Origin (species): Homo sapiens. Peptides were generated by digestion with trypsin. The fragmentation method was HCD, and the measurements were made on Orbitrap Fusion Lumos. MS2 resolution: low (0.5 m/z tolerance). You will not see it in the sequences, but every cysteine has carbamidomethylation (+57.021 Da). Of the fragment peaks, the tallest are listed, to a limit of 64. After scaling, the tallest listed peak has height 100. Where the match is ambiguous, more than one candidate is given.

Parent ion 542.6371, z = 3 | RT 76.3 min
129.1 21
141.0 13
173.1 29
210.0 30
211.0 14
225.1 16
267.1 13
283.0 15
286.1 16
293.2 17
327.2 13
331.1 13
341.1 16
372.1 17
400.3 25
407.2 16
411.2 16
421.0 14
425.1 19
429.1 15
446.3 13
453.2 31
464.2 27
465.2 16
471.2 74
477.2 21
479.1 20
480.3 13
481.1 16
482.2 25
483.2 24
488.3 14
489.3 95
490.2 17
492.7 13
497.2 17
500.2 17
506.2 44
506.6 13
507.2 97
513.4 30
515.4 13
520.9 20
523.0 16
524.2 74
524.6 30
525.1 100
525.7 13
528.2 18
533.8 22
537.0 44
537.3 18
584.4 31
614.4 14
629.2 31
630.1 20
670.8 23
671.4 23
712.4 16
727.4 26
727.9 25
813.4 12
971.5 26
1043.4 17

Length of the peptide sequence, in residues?
Residues: 14.

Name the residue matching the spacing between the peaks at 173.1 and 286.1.
Gap of 113.0 observed, consistent with residue mass 113.1 for leucine or isoleucine (L/I).

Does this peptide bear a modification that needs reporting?
Yes. To report: carbamylation on the N-terminus.

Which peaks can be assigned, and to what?
173.1 b_1
286.1 b_2
400.3 y_3
407.2 y_8 2+ or b_6 2+
477.2 b_8-H2O 2+
513.4 y_4
584.4 y_5
671.4 y_12 2+
712.4 y_7
727.4 y_13 2+
813.4 b_6
971.5 b_8

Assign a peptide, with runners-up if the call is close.
[+43.0058]-ELLREETGAALKPR - fairly high

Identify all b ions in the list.
b1, b2, b6 and b8.